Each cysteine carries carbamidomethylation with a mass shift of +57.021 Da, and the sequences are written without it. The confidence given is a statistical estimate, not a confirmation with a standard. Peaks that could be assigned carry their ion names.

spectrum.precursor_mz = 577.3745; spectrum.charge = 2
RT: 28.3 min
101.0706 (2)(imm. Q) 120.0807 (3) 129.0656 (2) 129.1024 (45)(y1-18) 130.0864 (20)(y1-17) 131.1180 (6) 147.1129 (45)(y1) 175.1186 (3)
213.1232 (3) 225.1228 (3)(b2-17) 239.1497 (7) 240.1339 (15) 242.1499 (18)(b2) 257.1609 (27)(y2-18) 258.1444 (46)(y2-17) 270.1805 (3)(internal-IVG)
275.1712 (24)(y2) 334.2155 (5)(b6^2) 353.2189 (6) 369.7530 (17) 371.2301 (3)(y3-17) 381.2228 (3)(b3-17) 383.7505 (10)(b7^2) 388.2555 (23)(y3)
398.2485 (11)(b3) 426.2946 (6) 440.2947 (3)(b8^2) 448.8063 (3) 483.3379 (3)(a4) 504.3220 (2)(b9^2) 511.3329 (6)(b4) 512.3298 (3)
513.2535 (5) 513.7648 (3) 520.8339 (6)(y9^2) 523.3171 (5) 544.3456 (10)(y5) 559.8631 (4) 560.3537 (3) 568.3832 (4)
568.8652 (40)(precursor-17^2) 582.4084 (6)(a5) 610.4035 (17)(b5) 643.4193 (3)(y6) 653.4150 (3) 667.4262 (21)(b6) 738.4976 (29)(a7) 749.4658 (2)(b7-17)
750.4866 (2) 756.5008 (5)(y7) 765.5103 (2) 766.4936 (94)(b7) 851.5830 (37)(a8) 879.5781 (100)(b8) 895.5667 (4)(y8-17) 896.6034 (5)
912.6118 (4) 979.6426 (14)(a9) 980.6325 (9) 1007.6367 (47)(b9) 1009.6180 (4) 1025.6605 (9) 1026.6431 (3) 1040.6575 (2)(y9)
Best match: IQRIVGVLQK, 99%
Explained intensity: 84%
Backbone bonds with an ion: 9 of 9
Neutral mass: 1152.734 Da
Order taken from the database: none

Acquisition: The sample: run type: standard. Acquired with HCD fragmentation. Source: synthetic peptides.